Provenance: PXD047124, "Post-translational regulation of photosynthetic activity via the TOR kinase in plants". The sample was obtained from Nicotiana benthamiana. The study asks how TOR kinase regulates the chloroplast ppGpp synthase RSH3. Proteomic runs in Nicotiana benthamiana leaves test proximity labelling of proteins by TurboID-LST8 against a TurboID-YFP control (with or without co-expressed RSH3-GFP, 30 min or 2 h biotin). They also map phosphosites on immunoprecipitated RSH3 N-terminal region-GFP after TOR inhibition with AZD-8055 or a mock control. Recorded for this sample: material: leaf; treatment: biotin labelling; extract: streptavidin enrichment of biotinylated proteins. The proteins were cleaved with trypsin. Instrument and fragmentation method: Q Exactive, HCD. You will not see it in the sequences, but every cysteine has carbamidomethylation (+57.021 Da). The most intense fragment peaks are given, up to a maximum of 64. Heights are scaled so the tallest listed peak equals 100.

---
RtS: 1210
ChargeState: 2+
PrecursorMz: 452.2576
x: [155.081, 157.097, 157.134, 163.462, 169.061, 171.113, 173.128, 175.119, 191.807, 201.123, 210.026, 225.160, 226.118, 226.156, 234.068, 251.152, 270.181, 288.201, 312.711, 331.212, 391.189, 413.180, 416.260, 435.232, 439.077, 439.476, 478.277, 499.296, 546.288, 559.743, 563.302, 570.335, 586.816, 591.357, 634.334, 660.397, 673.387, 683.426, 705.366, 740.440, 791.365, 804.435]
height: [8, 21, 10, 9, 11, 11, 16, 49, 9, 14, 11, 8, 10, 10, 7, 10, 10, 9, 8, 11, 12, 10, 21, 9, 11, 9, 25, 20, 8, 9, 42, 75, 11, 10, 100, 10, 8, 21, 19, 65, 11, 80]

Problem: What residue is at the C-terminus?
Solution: The residue is arginine (R).

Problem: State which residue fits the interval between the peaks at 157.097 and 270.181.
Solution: The interval measures 113.084 and matches leucine or isoleucine (L/I), residue mass 113.084.

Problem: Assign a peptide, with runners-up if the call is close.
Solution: VGLAQM(ox)LR - secure

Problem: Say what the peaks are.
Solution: {"157.097": "b2", "175.119": "y1", "270.181": "b3", "288.201": "y2", "435.232": "y3", "499.296": "y4-CH4SO", "563.302": "y4", "570.335": "y5-CH4SO", "634.334": "y5", "740.440": "y7-CH4SO", "804.435": "y7"}

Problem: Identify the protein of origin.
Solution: pyridoxal 5'-phosphate synthase (glutamine hydrolyzing) (LOC104246086, A0A1U7YLK6, Nicotiana sylvestris), residues 28 to 35 (not unique: other genes encoding it, 2).

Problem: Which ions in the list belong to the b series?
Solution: b2 and b3.

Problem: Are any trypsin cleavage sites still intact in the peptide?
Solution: No missed cleavages.

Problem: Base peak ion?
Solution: Peak at m/z 634.334, assigned y5: the last 5 residues (AQMLR), charge 1+.